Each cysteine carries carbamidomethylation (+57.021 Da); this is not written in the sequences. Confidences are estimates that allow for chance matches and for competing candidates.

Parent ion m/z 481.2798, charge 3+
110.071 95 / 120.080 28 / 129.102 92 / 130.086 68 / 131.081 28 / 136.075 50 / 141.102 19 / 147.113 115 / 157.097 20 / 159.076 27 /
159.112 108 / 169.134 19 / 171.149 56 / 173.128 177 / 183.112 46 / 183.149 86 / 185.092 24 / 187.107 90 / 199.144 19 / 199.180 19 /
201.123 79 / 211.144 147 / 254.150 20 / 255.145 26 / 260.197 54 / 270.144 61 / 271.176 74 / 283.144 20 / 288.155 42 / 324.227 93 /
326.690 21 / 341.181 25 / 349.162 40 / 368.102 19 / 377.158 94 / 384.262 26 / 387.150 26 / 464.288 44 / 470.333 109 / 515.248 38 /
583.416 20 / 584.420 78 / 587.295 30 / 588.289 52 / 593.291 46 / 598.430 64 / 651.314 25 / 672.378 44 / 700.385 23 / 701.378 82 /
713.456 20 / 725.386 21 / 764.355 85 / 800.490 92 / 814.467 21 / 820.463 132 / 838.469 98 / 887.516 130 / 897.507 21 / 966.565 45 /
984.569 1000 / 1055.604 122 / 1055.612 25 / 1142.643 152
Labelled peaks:
- y(1), 147.113
- y(2), 260.197
- y(4), 470.333
- y(5), 598.430
- y(6), 713.456
- y(7), 800.490
- y(8), 887.516
- y(9), 984.569
- y(10), 1055.612
- y(11), 1142.643
- b(2), 187.107
- y(1)-18, 129.102
- y(1)-17, 130.086
- y(9)-18, 966.565
- a(2), 159.112
- internal-SA-28, 131.081
- internal-PS-28, 157.097
- internal-SA, 159.076
- internal-SI-28, 173.128
- internal-SI-18, 183.112
- internal-PL-28, 183.149
- internal-PS, 185.092
- internal-SI, 201.123
- internal-PL, 211.144
- internal-SIS-18, 270.144
- internal-SIS, 288.155
- internal-PLI, 324.227
- internal-DKP, 341.181
- internal-PSSD, 387.150
- internal-PSSDK, 515.248
Matches:
1. VSISAPSSDKPLIK (99%)
Modified residues: none
Elemental formula: C64H112N16O21
Mass error: -0.8 ppm
Bond coverage: 11 of 13
Neutral mass: 1440.818 Da

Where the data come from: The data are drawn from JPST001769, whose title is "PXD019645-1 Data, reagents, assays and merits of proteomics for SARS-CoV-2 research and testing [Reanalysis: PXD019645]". Proteolytic enzyme: trypsin. What were the spectra measured on? Orbitrap Fusion Lumos.